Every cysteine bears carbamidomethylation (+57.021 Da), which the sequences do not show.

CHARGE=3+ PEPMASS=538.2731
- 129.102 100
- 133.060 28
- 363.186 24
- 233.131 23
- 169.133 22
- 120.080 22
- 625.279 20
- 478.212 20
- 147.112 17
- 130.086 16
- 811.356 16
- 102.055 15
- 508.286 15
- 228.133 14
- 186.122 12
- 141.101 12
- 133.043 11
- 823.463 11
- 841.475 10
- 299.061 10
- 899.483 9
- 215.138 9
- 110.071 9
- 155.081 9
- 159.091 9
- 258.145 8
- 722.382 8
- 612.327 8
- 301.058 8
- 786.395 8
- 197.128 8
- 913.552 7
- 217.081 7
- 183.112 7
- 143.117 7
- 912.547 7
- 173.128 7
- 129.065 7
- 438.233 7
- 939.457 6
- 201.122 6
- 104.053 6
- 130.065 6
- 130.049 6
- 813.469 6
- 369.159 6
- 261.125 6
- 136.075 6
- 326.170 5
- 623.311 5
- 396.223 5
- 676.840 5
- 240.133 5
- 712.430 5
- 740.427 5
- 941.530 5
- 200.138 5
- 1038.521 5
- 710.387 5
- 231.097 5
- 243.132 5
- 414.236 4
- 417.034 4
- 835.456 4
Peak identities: 147.112 (y1 +K) | 363.186 (y3 +SE) | 478.212 (y4 +N[Deamidated]) | 625.279 (y5 +F) | 811.356 (y6 +W) | 939.457 (y7 +K) | 1038.521 (y8 +V) | 612.327 (y10^2 +GK) | 676.840 (y11^2 +E) | 261.125 (b2 +M[Oxidation]L) | 129.102 (y1-H2O) | 130.086 (y1-NH3) | 258.145 (y2-H2O) | 231.097 (y4-NH3^2) | 197.128 (b2-CH4SO) | 326.170 (b3-CH4SO) | 233.131 (a2) | 414.236 (int. EGKV) | 102.055 (immonium E) | 104.053 (immonium M) | 120.080 (immonium F) | 159.091 (immonium W)
Sequence: M[Oxidation]LEGKVKWFN[Deamidated]SEK [secure, 99%]
Theoretical neutral mass: 1611.7967 Da
Matched intensity: 50%
Cleavages seen: 9 of 12
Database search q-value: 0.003
Organism: Bacillus subtilis
Neutral mass: 1611.797 Da

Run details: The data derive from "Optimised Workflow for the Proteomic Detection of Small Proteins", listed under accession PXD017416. The sample derives from Bacillus subtilis subsp. subtilis str. 168. Conditions of this sample: strain: 168 trp+; material: cells (intracellular proteins); extract: Lys-C digest; method: Q Exactive, HCD. Method used for fragmentation: HCD.